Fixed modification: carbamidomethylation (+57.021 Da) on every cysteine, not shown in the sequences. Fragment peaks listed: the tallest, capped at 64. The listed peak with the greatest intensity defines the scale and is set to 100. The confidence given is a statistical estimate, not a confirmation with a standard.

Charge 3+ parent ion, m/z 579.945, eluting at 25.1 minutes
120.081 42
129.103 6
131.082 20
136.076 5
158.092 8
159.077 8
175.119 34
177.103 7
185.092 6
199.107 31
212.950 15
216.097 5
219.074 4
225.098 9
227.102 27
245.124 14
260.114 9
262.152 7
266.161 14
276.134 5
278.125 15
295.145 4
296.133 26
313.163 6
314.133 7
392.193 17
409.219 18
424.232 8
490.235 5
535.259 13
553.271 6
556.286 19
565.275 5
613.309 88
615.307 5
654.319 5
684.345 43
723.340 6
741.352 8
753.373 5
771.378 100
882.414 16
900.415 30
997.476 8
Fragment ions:
175.119,y(1)
262.152,y(2)
409.219,y(3)
556.286,y(4)
613.309,y(5)
684.345,y(6)
771.378,y(7)
900.415,y(8)
997.476,y(9)
159.077,b(2)
296.133,b(3)
424.232,b(4)
553.271,b(5)
654.319,b(6)
741.352,b(7)
158.092,y(1)-17
245.124,y(2)-17
392.193,y(3)-17
753.373,y(7)-18
882.414,y(8)-18
490.235,y(9)-18^2+
278.125,b(3)-18
535.259,b(5)-18
723.340,b(7)-18
131.082,a(2)
185.092,int. SP
199.107,int. PE-28
216.097,int. SAG
225.098,int. SH
227.102,int. PE
266.161,int. HK
276.134,int. AGF
295.145,int. FF
314.133,int. SPE
120.081,imm(F)
Leading candidate: ASHKETSPESAGFFSR
Match confidence: secure
Other possibilities: none
Elemental formula: C75H112N22O26 | Matched intensity: 91% | Cleavages seen: 14 of 15

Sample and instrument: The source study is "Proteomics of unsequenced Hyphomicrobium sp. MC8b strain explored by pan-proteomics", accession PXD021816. Organism: Hyphomicrobium sp. MC8b. The sample: strain: MC8b; material: cells; medium: mineral minimal medium; time: exponential phase; genome: PRJEB40967. Protein cleavage by trypsin. Spectrometer: Q Exactive HF.